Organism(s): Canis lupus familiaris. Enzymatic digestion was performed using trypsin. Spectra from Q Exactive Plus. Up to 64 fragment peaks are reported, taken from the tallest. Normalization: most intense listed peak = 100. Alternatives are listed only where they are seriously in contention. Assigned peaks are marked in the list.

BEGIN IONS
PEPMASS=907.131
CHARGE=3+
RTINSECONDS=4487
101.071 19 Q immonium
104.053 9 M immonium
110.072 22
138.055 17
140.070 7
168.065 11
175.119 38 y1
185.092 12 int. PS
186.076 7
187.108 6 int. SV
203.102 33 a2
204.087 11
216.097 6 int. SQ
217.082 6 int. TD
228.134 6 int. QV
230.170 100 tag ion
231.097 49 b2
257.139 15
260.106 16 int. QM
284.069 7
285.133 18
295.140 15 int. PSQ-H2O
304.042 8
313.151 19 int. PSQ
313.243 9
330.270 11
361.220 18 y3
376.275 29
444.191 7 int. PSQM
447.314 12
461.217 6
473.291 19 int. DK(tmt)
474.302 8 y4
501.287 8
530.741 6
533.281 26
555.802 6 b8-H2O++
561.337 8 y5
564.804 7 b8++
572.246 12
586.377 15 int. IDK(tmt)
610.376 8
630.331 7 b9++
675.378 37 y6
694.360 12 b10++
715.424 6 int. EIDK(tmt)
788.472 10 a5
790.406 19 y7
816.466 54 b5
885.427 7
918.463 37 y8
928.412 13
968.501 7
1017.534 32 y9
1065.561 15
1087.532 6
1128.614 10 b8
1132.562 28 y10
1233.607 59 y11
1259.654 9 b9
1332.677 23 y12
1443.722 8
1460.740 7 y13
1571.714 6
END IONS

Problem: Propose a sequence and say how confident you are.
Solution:
  TEIDK(tmt)PSQMQVTDVQDNSISVR [very strong, 99%]